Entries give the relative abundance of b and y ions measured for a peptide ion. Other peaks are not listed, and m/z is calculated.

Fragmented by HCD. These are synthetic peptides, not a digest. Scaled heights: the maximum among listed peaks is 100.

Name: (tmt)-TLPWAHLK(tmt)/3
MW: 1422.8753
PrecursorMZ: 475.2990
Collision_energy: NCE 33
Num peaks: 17
313.7130 60 y3²⁺
331.2179 9 b1
349.2315 11 y4²⁺
376.2757 69 y1
444.3019 69 b2
468.2687 19 b6²⁺
489.3598 100 y2
490.7976 8 y6²⁺
524.8107 4 b7²⁺
541.3547 5 b3
547.3396 3 y7²⁺
626.4187 34 y3
697.4558 13 y4
727.4340 30 b4
798.4711 55 b5
883.5352 2 y5
980.5879 1 y6

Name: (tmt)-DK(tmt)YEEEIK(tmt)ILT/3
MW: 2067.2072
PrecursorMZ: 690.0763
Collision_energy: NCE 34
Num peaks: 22
120.0655 2 y1
233.1496 7 y2
345.1971 43 b1
351.7312 26 b2²⁺
433.2628 22 b3²⁺
497.7841 65 b4²⁺
562.3054 48 b5²⁺
626.8267 100 b6²⁺
683.3688 39 b7²⁺
702.4550 2 b2
703.4915 22 y4
816.5756 9 y5
861.9977 11 b8²⁺
862.5159 20 y10²⁺
918.5397 2 b9²⁺
945.6182 7 y6
994.5610 2 b4
1074.6608 7 y7
1203.7034 2 y8
1252.6461 4 b6
1365.7302 4 b7
1366.7667 4 y9

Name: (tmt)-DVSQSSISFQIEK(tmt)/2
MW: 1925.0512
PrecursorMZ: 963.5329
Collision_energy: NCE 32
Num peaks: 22
345.1971 79 b1
376.2757 100 y1
444.2656 46 b2
505.3183 56 y2
531.2976 33 b3
618.4024 39 y3
659.3562 40 b4
746.3882 22 b5
746.4610 18 y4
833.4202 44 b6
893.5294 27 y5
946.5043 50 b7
980.5614 68 y6
1033.5364 27 b8
1093.6455 16 y7
1267.7096 29 y9
1308.6633 27 b10
1395.7681 12 y10
1421.7474 19 b11
1482.8002 26 y11
1550.7899 13 b12
1581.8685 11 y12

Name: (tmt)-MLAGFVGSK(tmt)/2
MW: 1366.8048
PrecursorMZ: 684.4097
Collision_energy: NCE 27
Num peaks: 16
361.2107 100 b1
376.2757 32 y1
463.3078 19 y2
474.2948 81 b2
520.3292 92 y3
545.3318 95 b3
602.3533 28 b4
619.3976 50 y4
749.4218 50 b5
766.4661 26 y5
823.4875 77 y6
848.4902 51 b6
894.5247 65 y7
905.5116 17 b7
992.5436 13 b8
1007.6087 48 y8

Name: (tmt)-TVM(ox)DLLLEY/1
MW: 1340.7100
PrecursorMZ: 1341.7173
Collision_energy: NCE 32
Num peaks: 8
331.2179 34 b1
430.2863 50 b2
577.3217 12 b3
692.3486 100 b4
805.4327 75 b5
918.5168 89 b6
1031.6008 45 b7
1160.6434 32 b8

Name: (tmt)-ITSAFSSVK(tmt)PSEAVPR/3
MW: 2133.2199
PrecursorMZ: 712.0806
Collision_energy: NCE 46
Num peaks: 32
175.1190 74 y1
272.1717 100 y2
343.2543 94 b1
371.2401 14 y3
442.2773 77 y4
444.3019 48 b2
531.3340 70 b3
556.8349 5 y8²⁺
571.3198 11 y5
602.3711 87 b4
606.3691 3 y9²⁺
649.8851 2 y10²⁺
658.3519 10 y6
690.4186 18 b9²⁺
693.4011 2 y11²⁺
749.4395 39 b5
755.4046 69 y7
766.9354 1 y12²⁺
782.4610 4 b11²⁺
836.4716 26 b6
846.9822 10 b12²⁺
882.5009 2 b13²⁺
896.4938 6 y15²⁺
923.5035 24 b7
980.5614 1 b15²⁺
1022.5720 9 b8
1112.6625 6 y8
1211.7310 3 y9
1298.7629 4 y10
1385.7950 6 y11
1532.8634 3 y12
1791.9802 1 y15

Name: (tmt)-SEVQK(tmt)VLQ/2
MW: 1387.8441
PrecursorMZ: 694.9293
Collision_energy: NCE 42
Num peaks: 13
147.0764 9 y1
260.1605 5 y2
317.2022 25 b1
446.2448 74 b2
515.8185 100 b5²⁺
545.3132 43 b3
565.3527 63 b6²⁺
621.8947 31 b7²⁺
673.3718 43 b4
716.4868 16 y4
844.5453 15 y5
943.6138 13 y6
1030.6298 4 b5

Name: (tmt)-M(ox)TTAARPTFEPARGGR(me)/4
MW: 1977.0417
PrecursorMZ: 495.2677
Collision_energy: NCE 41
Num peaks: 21
189.1346 9 y1
265.6615 3 y5²⁺
303.1775 17 y3
314.1879 100 y6²⁺
367.8648 3 y10³⁺
377.2056 2 b1
378.7092 2 y7²⁺
439.2418 2 b6²⁺
443.5776 2 y12³⁺
452.2434 10 y8²⁺
467.2566 11 y13³⁺
500.9392 46 y14³⁺
502.7672 13 y9²⁺
534.6218 17 y15³⁺
538.2920 5 b8²⁺
551.2936 70 y10²⁺
579.3010 3 b3
611.8262 3 b9²⁺
627.3685 4 y6
721.3752 3 b5
801.4290 3 y15²⁺

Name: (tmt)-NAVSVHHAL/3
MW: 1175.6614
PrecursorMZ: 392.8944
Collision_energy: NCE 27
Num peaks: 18
132.1019 4 y1
203.1390 3 y2
239.1321 3 y4²⁺
288.6663 3 y5²⁺
332.1823 7 y6²⁺
340.1979 19 y3
344.2131 20 b1
415.2502 100 b2
419.2426 4 b6²⁺
477.2568 15 y4
487.7721 9 b7²⁺
514.3187 13 b3
523.2906 6 b8²⁺
576.3253 4 y5
601.3507 12 b4
663.3573 23 y6
700.4191 4 b5
837.4780 6 b6

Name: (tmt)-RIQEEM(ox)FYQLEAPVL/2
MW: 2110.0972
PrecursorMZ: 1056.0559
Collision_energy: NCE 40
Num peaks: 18
132.1019 4 y1
231.1703 62 y2
328.2231 100 y3
386.2713 49 b1
399.2602 16 y4
499.3554 13 b2
590.3051 82 b7²⁺
627.4139 20 b3
671.8368 67 b8²⁺
735.8661 100 b9²⁺
756.4565 36 b4
792.4081 11 b10²⁺
856.9294 7 b11²⁺
885.4991 64 b5
1032.5345 18 b6
1179.6029 18 b7
1342.6663 16 b8
1470.7249 7 b9

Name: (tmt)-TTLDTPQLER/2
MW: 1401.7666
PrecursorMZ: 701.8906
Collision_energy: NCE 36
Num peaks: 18
175.1190 47 y1
304.1616 4 y2
331.2179 18 b1
372.2060 2 y6²⁺
417.2456 4 y3
432.2656 16 b2
486.2614 1 y8²⁺
545.3496 12 b3
642.3569 24 y5
660.3766 92 b4
743.4046 100 y6
761.4243 47 b5
858.4316 11 y7
971.5156 7 y8
986.5356 16 b7
1072.5634 16 y9
1099.6196 3 b8
1228.6622 8 b9

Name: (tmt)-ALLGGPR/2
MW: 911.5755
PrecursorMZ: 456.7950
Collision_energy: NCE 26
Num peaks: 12
175.1190 65 y1
272.1717 7 y2
301.2073 27 b1
329.1932 5 y3
386.2146 20 y4
414.2914 35 b2
499.2987 19 y5
527.3754 37 b3
584.3969 41 b4
612.3828 35 y6
641.4184 100 b5
738.4711 12 b6

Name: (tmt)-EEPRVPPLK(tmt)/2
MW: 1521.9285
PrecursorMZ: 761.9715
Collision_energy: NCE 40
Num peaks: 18
342.2363 6 y4²⁺
359.2128 26 b1
371.2083 3 b4²⁺
376.2757 43 y1
469.2689 1 b6²⁺
488.2554 46 b2
489.3598 10 y2
518.3475 69 y7²⁺
582.8687 7 y8²⁺
585.3082 2 b3
586.4125 28 y3
683.4653 100 y4
741.4092 30 b4
782.5338 12 y5
840.4777 9 b5
1035.6876 28 y7
1147.6672 7 b8
1164.7302 4 y8